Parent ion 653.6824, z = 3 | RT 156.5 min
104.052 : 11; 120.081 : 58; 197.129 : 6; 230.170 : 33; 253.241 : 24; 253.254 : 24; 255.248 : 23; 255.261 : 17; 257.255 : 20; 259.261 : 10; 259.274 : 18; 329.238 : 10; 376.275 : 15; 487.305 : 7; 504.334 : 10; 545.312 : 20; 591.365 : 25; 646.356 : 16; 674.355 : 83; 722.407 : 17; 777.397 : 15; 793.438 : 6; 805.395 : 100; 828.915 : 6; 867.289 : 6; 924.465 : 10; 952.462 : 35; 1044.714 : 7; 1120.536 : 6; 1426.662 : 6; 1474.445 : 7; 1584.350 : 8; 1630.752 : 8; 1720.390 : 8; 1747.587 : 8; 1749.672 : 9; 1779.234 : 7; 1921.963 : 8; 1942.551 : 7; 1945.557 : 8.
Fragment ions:
| m/z | ion |
|---|---|
| 376.275 | y1 +K(+229.16) |
| 504.334 | y2 +Q |
| 591.365 | y3 +S |
| 722.407 | y4 +M |
| 793.438 | y5 +A |
| 329.238 | b1 +(+229.16)-V |
| 545.312 | b3 +TD |
| 674.355 | b4 +E |
| 805.395 | b5 +M |
| 952.462 | b6 +F |
| 487.305 | y2-NH3 |
| 646.356 | a4 |
| 777.397 | a5 |
| 924.465 | a6 |
| 104.052 | Imm-M |
| 120.081 | Imm-F |
| 230.170 | intact tag |
ID: (+229.16)-VTDEMFLTAMSQK(+229.16)
Estimated confidence: very strong
PTMs: a TMT 6/10/11-plex tag on the N-terminus and a TMT 6/10/11-plex tag on K13
Chemical formula: C80[13C]8H145N17[15N]2O26S2
Error: -0.3 ppm
Matched intensity: 65%
Backbone bonds with an ion: 10 of 12
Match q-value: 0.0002
From protein: Myosin I (MGAL_10B026150, A0A8B6BZN5)
Position in protein: 1183-1195

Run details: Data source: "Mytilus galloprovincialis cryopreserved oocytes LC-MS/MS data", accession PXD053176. The sample derives from Mytilus galloprovincialis. Protein extraction, acetone precipitation, TCEP reduction, iodoacetamide alkylation, trypsin digestion, TMT10plex labelling, multiplexing and pre-fractionation into 8 fractions; LC-ESI-MS/MS on an LTQ Orbitrap Elite. Sample conditions: material: oocytes; multiplexed conditions: seawater control, DMSO 1.5 M, ethylene glycol 1.5 M, each cryoprotectant with flash freezing or monitored slow freezing; fraction: 6. Proteolytic enzyme: trypsin. Instrument of acquisition: LTQ Orbitrap Elite.